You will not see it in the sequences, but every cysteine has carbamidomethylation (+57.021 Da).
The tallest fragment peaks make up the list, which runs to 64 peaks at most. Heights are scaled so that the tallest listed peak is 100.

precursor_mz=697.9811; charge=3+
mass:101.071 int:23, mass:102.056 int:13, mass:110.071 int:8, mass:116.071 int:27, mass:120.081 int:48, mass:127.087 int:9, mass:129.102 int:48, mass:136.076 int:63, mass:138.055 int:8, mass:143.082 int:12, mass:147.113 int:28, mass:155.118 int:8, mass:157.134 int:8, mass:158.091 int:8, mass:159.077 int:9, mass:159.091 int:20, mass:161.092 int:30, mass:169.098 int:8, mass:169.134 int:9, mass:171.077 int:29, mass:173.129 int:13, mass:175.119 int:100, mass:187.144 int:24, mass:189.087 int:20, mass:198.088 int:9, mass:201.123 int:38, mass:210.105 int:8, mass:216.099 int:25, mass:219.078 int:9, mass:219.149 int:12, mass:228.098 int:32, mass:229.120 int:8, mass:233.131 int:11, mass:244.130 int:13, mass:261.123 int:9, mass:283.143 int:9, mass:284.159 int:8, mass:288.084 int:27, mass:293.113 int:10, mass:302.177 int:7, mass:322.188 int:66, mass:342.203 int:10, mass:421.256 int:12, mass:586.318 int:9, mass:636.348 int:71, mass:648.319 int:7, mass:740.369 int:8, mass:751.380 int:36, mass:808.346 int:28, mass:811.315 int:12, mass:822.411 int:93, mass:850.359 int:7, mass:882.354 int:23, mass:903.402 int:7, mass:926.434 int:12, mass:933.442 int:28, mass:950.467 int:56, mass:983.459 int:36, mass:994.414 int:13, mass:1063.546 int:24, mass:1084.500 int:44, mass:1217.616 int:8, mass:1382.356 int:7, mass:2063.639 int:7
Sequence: TSGASDYEAM(ox)LQADSQFVR [0.98]
PTMs: oxidation on M10; Molecular formula: C87H134N24O34S; Calculated monoisotopic mass: 2090.9215 Da; Bond coverage: 10 of 18; Protein's organism: Phaeodactylum tricornutum; Precursor neutral mass: 2090.921 Da
Explained peaks: y1 = 175.119 | y7 = 822.411 | y5 = 636.348 | Y immonium = 136.076 | y8 = 950.467 | F immonium = 120.081 | y6 = 751.380 | b3-18 = 228.098 | a2 = 161.092 | b2-18 = 171.077 | y8-17 = 933.442 | internal SQ = 216.099 | y9 = 1063.546 | Q immonium = 101.071 | b9 = 882.354 | b2 = 189.087 | E immonium = 102.056 | y3 = 421.256 | b8 = 811.315 | internal YE = 293.113 | internal SQ-18 = 198.088 | internal AM(ox) = 219.078 | internal AS = 159.077 | y1-17 = 158.091

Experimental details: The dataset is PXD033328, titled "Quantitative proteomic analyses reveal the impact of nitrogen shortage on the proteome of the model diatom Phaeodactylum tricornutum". Sample origin: Phaeodactylum tricornutum. The sample: strain: Pt1 CCMP2561; material: cells; time: 7 days. Proteins were cut into peptides with trypsin. The fragmentation method was HCD, and the measurements were made on Q Exactive HF.